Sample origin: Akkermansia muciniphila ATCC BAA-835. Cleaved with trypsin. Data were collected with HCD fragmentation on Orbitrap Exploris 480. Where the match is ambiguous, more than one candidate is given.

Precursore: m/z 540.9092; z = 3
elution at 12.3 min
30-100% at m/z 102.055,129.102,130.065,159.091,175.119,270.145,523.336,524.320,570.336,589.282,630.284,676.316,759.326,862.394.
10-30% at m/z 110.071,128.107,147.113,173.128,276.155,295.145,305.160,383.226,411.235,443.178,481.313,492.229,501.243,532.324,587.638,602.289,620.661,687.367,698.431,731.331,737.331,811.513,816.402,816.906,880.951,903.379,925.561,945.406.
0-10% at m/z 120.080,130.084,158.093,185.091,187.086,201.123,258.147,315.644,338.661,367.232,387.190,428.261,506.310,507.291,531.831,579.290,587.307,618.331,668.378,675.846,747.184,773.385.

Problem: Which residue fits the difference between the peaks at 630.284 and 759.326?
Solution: Spacing 129.042 -> glutamate (E), residue mass 129.043.

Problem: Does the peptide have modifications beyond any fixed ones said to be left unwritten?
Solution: Nope.

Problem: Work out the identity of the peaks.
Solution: 147.113 (y1+ +K), 276.155 (y2+ +E), 492.229 (y4+ +SE), 589.282 (y5+ +P), 295.145 (y5++), 676.316 (y6+ +S), 338.661 (y6++), 862.394 (y7+ +W), 501.243 (b4+), 630.284 (b5+ +E), 315.644 (b5++), 759.326 (b6+ +E), 945.406 (b7+ +W), 129.102 (y1-H2O+), 130.084 (y1-NH3+), 258.147 (y2-H2O+), 387.190 (y3-H2O+), 602.289 (a5+), 731.331 (a6+), 443.178 (PSEE internal), 102.055 (Imm-E), 159.091 (Imm-W)

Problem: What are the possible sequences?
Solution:
- TRENEEWSPSEEK: 0.99